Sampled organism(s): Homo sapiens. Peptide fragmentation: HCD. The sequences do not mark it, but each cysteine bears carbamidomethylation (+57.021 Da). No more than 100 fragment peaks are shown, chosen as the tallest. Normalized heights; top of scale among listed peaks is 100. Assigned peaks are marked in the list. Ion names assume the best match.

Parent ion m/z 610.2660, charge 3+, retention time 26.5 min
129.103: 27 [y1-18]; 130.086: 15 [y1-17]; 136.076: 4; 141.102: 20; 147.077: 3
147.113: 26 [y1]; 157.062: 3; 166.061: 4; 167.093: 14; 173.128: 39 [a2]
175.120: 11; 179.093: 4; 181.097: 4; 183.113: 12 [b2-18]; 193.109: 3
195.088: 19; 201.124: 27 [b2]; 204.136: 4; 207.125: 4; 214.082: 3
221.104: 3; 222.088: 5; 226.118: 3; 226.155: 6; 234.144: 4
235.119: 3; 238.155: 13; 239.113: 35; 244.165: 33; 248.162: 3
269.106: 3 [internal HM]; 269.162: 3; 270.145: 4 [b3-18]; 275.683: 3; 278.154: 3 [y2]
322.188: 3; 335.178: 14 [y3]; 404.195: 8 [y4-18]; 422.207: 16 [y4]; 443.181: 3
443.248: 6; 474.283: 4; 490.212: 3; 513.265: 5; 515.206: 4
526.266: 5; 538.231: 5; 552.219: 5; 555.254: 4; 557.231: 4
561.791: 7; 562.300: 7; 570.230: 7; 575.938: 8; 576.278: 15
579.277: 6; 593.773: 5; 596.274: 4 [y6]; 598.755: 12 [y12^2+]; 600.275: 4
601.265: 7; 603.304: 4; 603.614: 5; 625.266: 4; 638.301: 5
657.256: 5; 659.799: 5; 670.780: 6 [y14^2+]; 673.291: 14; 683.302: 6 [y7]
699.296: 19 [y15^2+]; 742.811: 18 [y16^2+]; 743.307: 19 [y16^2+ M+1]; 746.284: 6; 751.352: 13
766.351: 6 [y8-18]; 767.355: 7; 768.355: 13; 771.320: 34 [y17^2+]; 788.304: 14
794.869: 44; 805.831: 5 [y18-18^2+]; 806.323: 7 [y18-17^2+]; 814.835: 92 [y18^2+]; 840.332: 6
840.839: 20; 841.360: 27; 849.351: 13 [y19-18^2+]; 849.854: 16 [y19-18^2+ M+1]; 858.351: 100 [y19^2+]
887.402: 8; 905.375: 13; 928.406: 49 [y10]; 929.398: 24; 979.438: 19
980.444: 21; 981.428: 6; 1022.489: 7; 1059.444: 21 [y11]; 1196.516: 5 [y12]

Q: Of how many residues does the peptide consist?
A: 20 residues.

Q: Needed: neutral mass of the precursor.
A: 1827.776 Da [(m/z − 1.00728) × 3].

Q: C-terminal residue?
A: Lysine, K.

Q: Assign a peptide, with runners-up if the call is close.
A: ISSGSGGSHMSGTSSSSGMK (99%)

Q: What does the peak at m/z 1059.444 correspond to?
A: What appears at m/z 1059.444 is y11, namely the last 11 residues (MSGTSSSSGMK), charge 1+.

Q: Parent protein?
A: Mediator of RNA polymerase II transcription subunit 1 (MED1, Q15648), residues 1225 to 1244.